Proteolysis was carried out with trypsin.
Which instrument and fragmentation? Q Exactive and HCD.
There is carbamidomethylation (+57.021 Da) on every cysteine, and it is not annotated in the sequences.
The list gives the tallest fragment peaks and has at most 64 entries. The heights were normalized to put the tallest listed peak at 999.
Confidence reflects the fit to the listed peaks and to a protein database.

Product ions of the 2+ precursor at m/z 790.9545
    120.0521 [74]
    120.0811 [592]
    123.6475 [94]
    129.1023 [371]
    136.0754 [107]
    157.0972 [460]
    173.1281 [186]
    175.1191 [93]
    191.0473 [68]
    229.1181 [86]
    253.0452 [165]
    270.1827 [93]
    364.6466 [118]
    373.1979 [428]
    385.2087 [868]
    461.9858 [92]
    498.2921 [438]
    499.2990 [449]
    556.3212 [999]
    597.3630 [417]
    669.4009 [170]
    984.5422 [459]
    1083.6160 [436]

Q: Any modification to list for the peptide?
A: Yes. Modification entry: carbamylation on the N-terminus.

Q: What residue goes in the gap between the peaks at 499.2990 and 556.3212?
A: Observed difference: 57.0222. Matching residue: glycine (G). Residue mass: 57.0215.

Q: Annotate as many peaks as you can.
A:
- 556.32: y5
- 385.21: b3
- 157.10: b1
- 984.54: y9
- 499.30: y4
- 498.29: b4
- 1083.62: y10
- 597.36: b5
- 129.10: a1
- 669.40: y6
- 270.18: b2
- 175.12: y1
- 229.12: internal-LD

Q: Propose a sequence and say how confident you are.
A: (carb)-ILDIVSDLIGPNIR
Estimated probability: 0.90
Lower-ranked matches: none in contention

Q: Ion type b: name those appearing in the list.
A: b1, b2, b3, b4 and b5.

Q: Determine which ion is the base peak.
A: The peak at m/z 556.3212 comes from y5, that is, the last 5 residues (GPNIR), charge 1+.